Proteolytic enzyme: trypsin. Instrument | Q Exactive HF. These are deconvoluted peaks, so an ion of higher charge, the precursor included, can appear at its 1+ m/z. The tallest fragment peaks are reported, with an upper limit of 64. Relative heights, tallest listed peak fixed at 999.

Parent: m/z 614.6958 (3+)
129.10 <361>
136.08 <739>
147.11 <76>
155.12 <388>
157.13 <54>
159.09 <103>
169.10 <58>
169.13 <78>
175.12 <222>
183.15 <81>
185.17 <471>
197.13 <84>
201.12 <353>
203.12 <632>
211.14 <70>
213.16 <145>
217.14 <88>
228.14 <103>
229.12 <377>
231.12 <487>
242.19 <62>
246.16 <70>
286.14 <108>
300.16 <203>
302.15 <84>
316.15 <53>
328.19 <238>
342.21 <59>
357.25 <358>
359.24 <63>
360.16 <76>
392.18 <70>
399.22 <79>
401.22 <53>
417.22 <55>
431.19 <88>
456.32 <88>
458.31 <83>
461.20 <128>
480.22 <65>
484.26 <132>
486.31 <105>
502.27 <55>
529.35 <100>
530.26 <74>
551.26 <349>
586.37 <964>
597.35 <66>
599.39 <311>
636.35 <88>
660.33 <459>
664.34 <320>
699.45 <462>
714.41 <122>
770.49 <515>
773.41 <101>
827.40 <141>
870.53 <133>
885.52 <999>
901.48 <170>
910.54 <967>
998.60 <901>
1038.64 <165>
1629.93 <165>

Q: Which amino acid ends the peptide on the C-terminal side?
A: R, that is, arginine.

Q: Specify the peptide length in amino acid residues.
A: The peptide has 16 residues.

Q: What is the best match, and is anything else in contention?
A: VIDLYSLKPVDLPTLR, probability 99%

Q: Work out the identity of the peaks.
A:
Imm-Y 136.08
y1 175.12
a2 185.17
b2 213.16
b3 328.19
int(IDL) 342.21
int(DLY) 392.18
y4 486.31
y5 599.39
y6 714.41
y8 910.54
y9 1038.64
y14 1629.93

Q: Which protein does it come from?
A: Transketolase 2 (tktB, A0ABY3YVY9), residues 530 to 545.

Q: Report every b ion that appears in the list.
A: b2 and b3.

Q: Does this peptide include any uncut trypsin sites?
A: It has none.

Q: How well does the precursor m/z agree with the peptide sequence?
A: Theoretical m/z 614.6960; mass error -0.4 ppm.